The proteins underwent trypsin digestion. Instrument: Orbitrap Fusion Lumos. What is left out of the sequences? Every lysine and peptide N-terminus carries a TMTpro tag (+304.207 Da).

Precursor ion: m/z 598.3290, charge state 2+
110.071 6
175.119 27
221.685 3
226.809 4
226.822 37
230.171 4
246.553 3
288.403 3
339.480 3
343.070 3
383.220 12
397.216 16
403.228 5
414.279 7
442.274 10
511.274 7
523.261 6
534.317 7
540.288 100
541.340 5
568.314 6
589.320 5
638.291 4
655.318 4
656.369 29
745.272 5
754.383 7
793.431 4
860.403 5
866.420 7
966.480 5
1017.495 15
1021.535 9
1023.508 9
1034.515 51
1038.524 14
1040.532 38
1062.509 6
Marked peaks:
immonium H 110.071
y1 175.119
b4²⁺ 397.216
y3 403.228
a1 414.279
b1 442.274
b6²⁺ 511.274
y4-NH3 523.261
y4 540.288
b2 541.340
precursor-H2O²⁺ 589.320
y5-NH3 638.291
y5 655.318
b3 656.369
y6 754.383
b4 793.431
b6 1021.535
Proposed peptides:
- HVDHLDR | near certain
Elemental formula: C45[13C]7H83N15[15N]2O15; Theoretical neutral mass: 1194.6430 Da; Precursor error: +0.4 ppm; Explained intensity: 51%; Bonds covered: 5 of 6; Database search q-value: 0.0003